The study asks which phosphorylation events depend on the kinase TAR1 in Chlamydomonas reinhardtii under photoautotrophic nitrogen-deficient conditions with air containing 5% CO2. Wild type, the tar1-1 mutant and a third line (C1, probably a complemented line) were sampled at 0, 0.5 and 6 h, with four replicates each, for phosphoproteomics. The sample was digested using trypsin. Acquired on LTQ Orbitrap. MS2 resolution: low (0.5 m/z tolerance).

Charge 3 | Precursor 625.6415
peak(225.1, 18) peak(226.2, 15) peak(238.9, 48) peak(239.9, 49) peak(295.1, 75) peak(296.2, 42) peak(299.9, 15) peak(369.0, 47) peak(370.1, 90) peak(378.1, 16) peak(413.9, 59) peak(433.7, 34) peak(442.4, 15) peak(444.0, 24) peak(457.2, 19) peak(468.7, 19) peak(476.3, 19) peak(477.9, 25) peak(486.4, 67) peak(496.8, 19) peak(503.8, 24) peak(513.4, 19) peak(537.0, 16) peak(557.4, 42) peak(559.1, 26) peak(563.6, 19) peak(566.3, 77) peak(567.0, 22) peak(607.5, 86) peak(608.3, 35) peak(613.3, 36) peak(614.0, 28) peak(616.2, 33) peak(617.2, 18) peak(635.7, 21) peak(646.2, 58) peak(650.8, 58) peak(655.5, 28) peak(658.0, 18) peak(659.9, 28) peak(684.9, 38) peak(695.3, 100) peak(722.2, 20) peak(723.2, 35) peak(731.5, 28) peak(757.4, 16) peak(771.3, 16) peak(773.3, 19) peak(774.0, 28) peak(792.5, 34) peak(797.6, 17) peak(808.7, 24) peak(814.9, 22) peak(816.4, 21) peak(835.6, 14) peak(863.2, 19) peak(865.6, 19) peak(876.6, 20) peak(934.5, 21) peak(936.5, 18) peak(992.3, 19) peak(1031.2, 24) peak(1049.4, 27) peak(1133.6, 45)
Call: NNS[Phospho]GLGGLGAAGPTAAPLTR - 90%
Calculated mass: 1873.9047 Da
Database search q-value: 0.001
Measured neutral mass: 1873.903 Da
Residues whose order the peaks leave open: N1-L5, G6-G9, P13-A15, P17-R20
Fragment ions: b3-H2O = 378.1, y8++ = 413.9, y9++ = 442.4, b12-H3PO4++ = 476.3, y10++ = 477.9, y4 = 486.4, b11++ = 496.8, y11++ = 513.4, y5 = 557.4, b5 = 566.3, y15++ = 655.5, b15++ = 659.9, y9-H2O = 865.6, b11 = 992.3, b12 = 1049.4